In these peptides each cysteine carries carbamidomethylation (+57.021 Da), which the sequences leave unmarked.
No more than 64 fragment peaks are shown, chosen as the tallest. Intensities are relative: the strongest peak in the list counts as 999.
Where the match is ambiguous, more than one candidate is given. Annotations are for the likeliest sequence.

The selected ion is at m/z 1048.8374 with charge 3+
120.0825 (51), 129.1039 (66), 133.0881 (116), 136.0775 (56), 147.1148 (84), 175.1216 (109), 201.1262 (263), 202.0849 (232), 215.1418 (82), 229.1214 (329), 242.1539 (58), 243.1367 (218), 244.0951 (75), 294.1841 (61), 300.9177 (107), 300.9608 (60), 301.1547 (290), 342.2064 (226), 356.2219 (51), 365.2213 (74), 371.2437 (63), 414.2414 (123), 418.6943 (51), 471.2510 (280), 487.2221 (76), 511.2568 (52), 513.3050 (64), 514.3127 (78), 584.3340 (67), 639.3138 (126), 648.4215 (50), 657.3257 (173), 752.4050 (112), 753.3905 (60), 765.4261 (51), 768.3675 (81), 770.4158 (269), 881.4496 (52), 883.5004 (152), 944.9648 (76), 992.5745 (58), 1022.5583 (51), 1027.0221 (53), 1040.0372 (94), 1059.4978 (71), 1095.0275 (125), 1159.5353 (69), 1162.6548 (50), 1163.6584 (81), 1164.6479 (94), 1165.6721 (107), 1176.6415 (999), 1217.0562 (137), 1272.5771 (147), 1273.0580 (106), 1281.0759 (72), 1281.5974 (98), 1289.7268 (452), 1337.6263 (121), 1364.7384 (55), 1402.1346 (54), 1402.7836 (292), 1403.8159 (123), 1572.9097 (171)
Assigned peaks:
| m/z | ion |
|---|---|
| 147.1148 | y1 |
| 765.4261 | y6 |
| 1022.5583 | y8 |
| 944.9648 | y16 2+ |
| 1059.4978 | y18 2+ |
| 1095.0275 | y19 2+ |
| 1159.5353 | y20 2+ |
| 1217.0562 | y21 2+ |
| 1281.0759 | y22 2+ |
| 1337.6263 | y23 2+ |
| 1402.1346 | y24 2+ |
| 229.1214 | b2 |
| 342.2064 | b3 |
| 471.2510 | b4 |
| 584.3340 | b5 |
| 129.1039 | y1-H2O |
| 1272.5771 | y22-NH3 2+ |
| 201.1262 | a2 |
| 356.2219 | internal IIE |
| 120.0825 | immonium F |
Rank 1: DIIELQDEANDASDFMESVKEDIFKDK - 0.90
PTMs: none | Elemental formula: C135H210N32O52S | Mass error: +13.1 ppm | Matched intensity: 29% | Measured neutral mass: 3143.490 Da | Residues whose order the peaks leave open: D1-I2, N10-D11, A12-V19, K20-E21, D22-D26

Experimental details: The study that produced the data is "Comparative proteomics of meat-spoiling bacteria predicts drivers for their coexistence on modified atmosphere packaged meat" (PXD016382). Sample details: material: bacterial cells; medium: meat simulation medium; time: exponential growth phase. Enzyme: trypsin. Spectra were recorded on Q Exactive HF-X using HCD fragmentation.